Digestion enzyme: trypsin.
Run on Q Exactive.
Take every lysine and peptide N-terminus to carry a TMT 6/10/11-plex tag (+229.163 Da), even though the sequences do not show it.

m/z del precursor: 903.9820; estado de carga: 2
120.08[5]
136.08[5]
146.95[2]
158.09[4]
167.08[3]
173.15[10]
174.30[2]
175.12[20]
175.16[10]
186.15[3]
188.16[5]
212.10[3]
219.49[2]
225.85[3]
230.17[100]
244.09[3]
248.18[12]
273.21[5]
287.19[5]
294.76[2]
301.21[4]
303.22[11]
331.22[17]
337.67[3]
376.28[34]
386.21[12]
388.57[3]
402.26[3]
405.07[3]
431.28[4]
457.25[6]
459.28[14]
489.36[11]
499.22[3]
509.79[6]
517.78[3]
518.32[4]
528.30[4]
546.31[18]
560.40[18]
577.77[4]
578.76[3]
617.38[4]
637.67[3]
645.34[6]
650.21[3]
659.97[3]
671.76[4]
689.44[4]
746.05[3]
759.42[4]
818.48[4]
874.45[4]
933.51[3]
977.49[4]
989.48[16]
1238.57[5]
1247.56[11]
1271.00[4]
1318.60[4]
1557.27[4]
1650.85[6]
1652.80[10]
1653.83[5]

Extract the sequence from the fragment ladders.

Precursor (2+) at m/z 903.9820: neutral mass 1805.949 Da.

Reading from the C-terminal end, the y series starts at water plus a proton (19.018):
y1 376.28: +357.26 = K(+229.16)
y2 489.36: +113.08 = L/I
y3 560.40: +71.04 = A
y4 689.44: +129.04 = E
y5 818.48: +129.04 = E
y6 933.51: +115.03 = D
Taking the last y ion from MH+ leaves 873.45 = unidentified residues

Series: b; read from: N-terminus; start: a proton (1.007):
b1 331.22: +330.21 = T with the terminal +229.16
b2 459.28: +128.06 = Q
b3 546.31: +87.03 = S
b5 759.42: +213.11 = maybe G + R, or N + V; order not shown
b6 874.45: +115.03 = D
b7 989.48: +115.03 = D
b9 1247.56: +258.08 = possibly E + E
b10 1318.60: +71.04 = A
Beyond the last b ion, up to the whole peptide (MH+, less water): 470.35 = maybe K(+229.16) + L/I; order not shown

From these steps alone: TQS(213.11 Da)DDEEALK. Leu and Ile weigh the same, so both are written L.

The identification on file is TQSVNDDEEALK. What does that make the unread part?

213.11 Da is VN, whose residues add up to 213.111.
Peptide mass: 1805.941 Da (calculated).

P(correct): 99%
Annotated peaks: y1 at 376.28 | y2 at 489.36 | y3 at 560.40 | y4 at 689.44 | y5 at 818.48 | y6 at 933.51 | b1 at 331.22 | b2 at 459.28 | b3 at 546.31 | b5 at 759.42 | b6 at 874.45 | b7 at 989.48 | b9 at 1247.56 | b10 at 1318.60 | b3-H2O at 528.30 | a1 at 303.22 | a2 at 431.28 | a3 at 518.32 | whole tag at 230.17